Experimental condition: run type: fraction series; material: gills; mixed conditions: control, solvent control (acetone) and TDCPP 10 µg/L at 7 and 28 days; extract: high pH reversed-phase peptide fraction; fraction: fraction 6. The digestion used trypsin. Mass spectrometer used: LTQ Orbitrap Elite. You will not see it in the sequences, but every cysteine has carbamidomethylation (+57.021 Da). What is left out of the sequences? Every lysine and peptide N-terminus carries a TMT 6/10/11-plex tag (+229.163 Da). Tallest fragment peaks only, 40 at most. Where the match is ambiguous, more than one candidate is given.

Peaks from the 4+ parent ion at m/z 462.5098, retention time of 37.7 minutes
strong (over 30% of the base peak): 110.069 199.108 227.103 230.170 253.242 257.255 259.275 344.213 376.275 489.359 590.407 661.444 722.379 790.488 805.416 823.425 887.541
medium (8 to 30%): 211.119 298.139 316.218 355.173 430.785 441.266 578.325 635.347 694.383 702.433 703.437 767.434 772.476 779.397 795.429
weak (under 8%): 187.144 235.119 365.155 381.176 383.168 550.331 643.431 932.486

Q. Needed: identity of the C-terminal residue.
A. K, lysine.

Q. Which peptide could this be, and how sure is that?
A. NPHGSTHPEATLK [0.99]

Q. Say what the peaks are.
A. 376.275 (y1), 344.213 (b1), 661.444 (y4), 489.359 (y2), 590.407 (y3), 230.170 (cleaved tag), 823.425 (b6), 110.069 (imm. H), 887.541 (y6), 790.488 (y5), 722.379 (b5), 805.416 (b6-H2O), 227.103 (int. PE), 199.108 (int. PE-CO), 795.429 (a6), 578.325 (b3), 772.476 (y5-H2O), 441.266 (b2), 635.347 (b4), 316.218 (a1), 298.139 (int. PEA), 694.383 (a5), 643.431 (y4-H2O), 550.331 (a3), 383.168 (int. HGST), 235.119 (int. PH)